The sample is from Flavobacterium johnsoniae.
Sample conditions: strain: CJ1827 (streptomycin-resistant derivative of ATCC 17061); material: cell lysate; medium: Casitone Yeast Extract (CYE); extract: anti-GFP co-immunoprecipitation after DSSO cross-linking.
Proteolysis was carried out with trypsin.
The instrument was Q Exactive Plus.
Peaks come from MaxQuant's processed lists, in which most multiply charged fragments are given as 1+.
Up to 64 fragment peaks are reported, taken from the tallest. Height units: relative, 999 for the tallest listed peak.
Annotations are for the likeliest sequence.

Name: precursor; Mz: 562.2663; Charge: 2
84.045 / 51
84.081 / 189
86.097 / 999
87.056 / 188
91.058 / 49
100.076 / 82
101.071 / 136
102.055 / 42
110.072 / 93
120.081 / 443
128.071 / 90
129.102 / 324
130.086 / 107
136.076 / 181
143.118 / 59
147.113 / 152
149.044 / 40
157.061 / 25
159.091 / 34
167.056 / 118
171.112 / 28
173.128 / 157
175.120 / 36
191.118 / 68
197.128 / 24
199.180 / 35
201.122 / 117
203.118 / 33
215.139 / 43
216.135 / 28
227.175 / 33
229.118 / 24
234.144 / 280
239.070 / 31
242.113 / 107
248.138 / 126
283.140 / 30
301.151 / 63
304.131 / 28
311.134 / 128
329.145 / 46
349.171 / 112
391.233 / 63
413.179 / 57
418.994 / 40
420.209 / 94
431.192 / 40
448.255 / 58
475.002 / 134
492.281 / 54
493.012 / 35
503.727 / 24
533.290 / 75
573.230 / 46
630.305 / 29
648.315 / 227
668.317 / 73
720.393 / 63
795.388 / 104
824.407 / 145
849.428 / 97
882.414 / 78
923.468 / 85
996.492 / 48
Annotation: 147.113 -> y1+ | 234.144 -> y2+ | 349.171 -> y3+ | 420.209 -> y4+ | 533.290 -> y5+ | 648.315 -> y6+ | 795.388 -> y7+ | 882.414 -> y8+ | 128.071 -> b1+ | 242.113 -> b2+ | 329.145 -> b3+ | 129.102 -> y1-H2O+ | 130.086 -> y1-NH3+ | 216.135 -> y2-H2O+ | 630.305 -> y6-H2O+ | 311.134 -> b3-H2O+ | 573.230 -> b5-H2O+ | 100.076 -> a1+ | 301.151 -> a3+ | 201.122 -> int(DL-CO) | 229.118 -> int(DL) | 84.081 -> immonium K-NH3 | 86.097 -> immonium L/I | 87.056 -> immonium N | 120.081 -> immonium F
Leading candidate: [Formyl]-VNSFDLADSK - probable
Modifications: formylation on the N-terminus
Formula: C48H74N12O19
Calculated mass: 1122.5193 Da
Error: -1.1 ppm
Matched intensity: 62%
Bonds covered: 9 of 9
Residues whose order the peaks leave open: none